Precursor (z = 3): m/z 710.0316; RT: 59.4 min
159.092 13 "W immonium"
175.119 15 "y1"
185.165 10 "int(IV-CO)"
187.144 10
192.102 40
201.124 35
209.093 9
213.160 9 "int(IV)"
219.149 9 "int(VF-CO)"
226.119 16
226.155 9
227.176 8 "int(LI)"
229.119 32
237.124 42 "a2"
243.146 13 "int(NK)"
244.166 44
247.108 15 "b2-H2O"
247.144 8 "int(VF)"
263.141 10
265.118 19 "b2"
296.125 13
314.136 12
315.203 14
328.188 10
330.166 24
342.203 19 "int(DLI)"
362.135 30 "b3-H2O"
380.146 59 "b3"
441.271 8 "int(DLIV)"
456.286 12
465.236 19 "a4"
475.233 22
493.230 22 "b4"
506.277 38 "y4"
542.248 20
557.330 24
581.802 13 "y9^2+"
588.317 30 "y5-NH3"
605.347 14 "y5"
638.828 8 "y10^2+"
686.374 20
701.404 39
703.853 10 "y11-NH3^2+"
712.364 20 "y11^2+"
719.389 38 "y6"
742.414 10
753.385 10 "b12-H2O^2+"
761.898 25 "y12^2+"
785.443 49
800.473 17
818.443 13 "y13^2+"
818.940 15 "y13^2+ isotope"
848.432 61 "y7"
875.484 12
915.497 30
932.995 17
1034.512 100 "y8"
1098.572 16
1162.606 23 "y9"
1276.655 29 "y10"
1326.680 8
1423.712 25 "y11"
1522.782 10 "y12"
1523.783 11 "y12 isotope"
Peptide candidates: {"YTDLIVFNKWENVSMLR": 0.99}
Modified residues: none
Formula: C98H150N24O27S
Mass error: -4.4 ppm
Intensity explained: 58%
Backbone bonds with an ion: 13 of 16
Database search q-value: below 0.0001
Protein's organism: Gibberella zeae
Neutral mass: 2127.073 Da
Probably mixed in: DLTKVEVPTDIDVILC[Carbamidomethyl]APK, 3+, precursor 709.38. Ions: 229.12 is b2, 244.17 is y2, 315.20 is y3, 330.17 is b3, 475.23 is y4, 557.33 is b5, 686.37 is b6, 701.40 is y6, 785.44 is b7, 800.47 is y7, 915.50 is y8, 1098.57 is b10, 1326.68 is b12

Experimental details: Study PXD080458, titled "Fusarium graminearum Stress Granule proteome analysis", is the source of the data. Sample: Fusarium graminearum. The sample: extract: stress granule-enriched fraction. The digest was prepared with trypsin. For these measurements the instrument was Q Exactive.